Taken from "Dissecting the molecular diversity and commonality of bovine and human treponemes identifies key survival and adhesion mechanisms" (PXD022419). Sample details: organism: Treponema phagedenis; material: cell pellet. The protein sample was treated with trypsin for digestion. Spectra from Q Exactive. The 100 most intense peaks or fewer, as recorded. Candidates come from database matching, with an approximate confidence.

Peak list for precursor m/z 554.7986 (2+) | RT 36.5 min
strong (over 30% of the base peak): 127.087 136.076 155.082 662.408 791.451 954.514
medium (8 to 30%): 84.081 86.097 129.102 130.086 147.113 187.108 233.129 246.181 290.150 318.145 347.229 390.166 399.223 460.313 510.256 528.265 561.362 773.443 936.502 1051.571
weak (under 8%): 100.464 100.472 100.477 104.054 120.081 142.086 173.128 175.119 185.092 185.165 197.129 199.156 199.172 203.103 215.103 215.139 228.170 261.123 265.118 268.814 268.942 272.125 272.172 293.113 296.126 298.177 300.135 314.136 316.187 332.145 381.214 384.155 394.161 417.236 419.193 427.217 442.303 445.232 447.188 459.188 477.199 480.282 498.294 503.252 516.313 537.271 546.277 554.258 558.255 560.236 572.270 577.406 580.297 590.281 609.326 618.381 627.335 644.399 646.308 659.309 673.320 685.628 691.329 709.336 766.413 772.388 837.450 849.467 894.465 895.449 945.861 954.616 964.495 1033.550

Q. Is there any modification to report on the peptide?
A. No.

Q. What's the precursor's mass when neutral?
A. A neutral mass of 1107.583 Da follows from (m/z − 1.00728) × 2.

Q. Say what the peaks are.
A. imm. K-NH3 (84.08); imm. L/I (86.10); a2 (127.09); y1-H2O (129.10); y1-NH3 (130.09); imm. Y (136.08); y1 (147.11); b2 (155.08); TT-H2O internal (185.09); TL-H2O internal (197.13); TT internal (203.10); TL internal (215.14); y2-H2O (228.17); PY-CO internal (233.13); y2 (246.18); PY internal (261.12); YE-CO internal (265.12); a3 (290.15); YE internal (293.11); TTL-H2O internal (298.18); b3-H2O (300.14); ETT-H2O internal (314.14); TTL internal (316.19); b3 (318.15); ETT internal (332.15); y3 (347.23); PYE internal (390.17); YET internal (394.16); TTLT internal (417.24); a4 (419.19); y4-H2O (442.30); ETTL internal (445.23); b4 (447.19); y4 (460.31); y5 (561.36); y6-H2O (644.40); y6 (662.41); y7-H2O (773.44); y7 (791.45); y8-H2O (936.50); y8 (954.51); y9-H2O (1033.55); y9 (1051.57)

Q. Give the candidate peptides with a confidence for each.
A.
* GPYETTLTVK | 99%

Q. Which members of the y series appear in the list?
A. y1, y2, y3, y4, y5, y6, y7, y8 and y9.

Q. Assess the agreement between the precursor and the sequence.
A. Expected m/z 554.7979; deviation +1.3 ppm.